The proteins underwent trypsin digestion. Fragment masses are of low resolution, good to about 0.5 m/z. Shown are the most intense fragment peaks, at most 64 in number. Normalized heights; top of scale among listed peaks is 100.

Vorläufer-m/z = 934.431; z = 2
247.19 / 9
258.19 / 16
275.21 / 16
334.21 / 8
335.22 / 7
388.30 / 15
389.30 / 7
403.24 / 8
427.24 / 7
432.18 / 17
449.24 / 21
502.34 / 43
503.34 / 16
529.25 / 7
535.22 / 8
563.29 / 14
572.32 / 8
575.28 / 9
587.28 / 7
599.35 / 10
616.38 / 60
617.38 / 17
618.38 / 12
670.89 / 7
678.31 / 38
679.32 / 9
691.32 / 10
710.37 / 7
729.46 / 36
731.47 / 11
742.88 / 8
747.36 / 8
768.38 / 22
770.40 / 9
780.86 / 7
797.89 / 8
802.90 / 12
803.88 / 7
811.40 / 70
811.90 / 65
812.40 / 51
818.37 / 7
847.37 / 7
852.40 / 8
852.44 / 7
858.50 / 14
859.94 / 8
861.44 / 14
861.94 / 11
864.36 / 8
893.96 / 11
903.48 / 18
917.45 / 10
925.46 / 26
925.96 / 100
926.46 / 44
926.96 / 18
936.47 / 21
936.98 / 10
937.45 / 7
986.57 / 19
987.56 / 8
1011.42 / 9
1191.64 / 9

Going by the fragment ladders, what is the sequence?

Precursor m/z = 934.431, charge = 2+, neutral mass = 1866.847 Da.

We read the y series from the C-terminus, starting from water plus a proton (19.018):
y2 275.21: +256.19 = a gap consistent with K/Q + K/Q
y3 388.30: +113.09 = L/I
y4 502.34: +114.04 = N
y5 616.38: +114.04 = N
y6 729.46: +113.08 = L/I
y7 858.50: +129.04 = E
y8 986.57: +128.07 = K/Q
Taking the last y ion from MH+ leaves 881.28 = residues left unassigned

Reading from the N-terminal end, the b series starts at a proton (1.007):
b2 247.19: +246.18 = a gap, perhaps D + M, or F + V, or M(+15.99) + V
b3 334.21: +87.02 = S
b4 449.24: +115.03 = D
b5 563.29: +114.05 = N
b6 678.31: +115.02 = D

Between the cleavages of b 678.31 and y 986.57, by the precursor mass: 203.98 = a gap, perhaps F + G, or G + M(+15.99)

The steps fix {246.18}SDND{203.98}(K/Q)ELNNL{256.19}, where a mass stands for residues that they leave open. L = Leu or Ile.

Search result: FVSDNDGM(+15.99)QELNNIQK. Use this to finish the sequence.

- FV: calculated 246.137, observed 246.18
- GM(+15.99): calculated 204.057, observed 203.98
- QK: calculated 256.154, observed 256.19
Peptide mass: 1866.842 Da (calculated).

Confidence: 99%
Interpreted peaks: y2 +QK 275.21 | y3 +I 388.30 | y4 +N 502.34 | y5 +N 616.38 | y6 +L 729.46 | y7 +E 858.50 | y8 +Q 986.57 | y12^2+ 710.37 | y14^2+ +SD 811.40 | b2 +FV 247.19 | b3 +S 334.21 | b4 +D 449.24 | b5 +N 563.29 | b6 +D 678.31 | y2-17 258.19 | y5-17 599.35 | b8-18 864.36 | a5 535.22 | p-18^2+ 925.46 | y4 iso1 503.34 | y5 iso1 617.38 | b6 iso1 679.32 | y8 iso1 987.56